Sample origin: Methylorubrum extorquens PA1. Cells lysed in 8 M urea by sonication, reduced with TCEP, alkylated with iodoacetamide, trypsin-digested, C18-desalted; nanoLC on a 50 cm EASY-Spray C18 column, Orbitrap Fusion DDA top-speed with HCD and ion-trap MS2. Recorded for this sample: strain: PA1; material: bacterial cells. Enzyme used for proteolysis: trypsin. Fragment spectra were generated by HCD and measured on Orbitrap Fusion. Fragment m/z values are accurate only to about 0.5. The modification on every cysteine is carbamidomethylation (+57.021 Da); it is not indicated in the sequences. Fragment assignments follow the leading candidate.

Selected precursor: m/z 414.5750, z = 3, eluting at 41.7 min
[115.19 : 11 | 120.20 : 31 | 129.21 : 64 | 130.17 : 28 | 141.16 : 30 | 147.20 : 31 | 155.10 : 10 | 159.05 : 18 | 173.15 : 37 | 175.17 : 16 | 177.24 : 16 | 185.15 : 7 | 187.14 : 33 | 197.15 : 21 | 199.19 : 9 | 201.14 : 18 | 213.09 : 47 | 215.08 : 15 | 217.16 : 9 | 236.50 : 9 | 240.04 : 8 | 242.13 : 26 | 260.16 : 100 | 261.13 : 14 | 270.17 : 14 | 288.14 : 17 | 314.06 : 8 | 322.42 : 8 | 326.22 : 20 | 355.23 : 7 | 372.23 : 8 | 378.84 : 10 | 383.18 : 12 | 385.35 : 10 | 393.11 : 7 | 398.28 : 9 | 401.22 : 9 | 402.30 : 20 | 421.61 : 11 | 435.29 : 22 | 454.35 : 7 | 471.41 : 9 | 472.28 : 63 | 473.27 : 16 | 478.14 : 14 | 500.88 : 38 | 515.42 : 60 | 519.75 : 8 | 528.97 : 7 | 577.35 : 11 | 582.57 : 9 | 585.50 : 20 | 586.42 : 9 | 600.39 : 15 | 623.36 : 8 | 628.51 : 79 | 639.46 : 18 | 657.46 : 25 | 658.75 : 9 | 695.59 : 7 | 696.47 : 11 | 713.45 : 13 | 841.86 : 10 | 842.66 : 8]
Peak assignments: 129.21 y1-18, 147.20 y1, 159.05 a2, 187.14 b2, 260.16 a3 or y2, 270.17 b3-18, 288.14 b3, 401.22 b4, 421.61 y7^2, 454.35 y4-18, 472.28 y4, 473.27 y4 isotope, 478.14 y8^2, 585.50 y5, 586.42 y5 isotope, 639.46 b6-18, 657.46 b6, 696.47 y6-17, 713.45 y6
Likeliest peptide: ADTLKQLPDLK, probability 99%
PTMs: none | Matched intensity: 39% | Backbone bonds with an ion: 7 of 10 | Precursor neutral mass: 1240.703 Da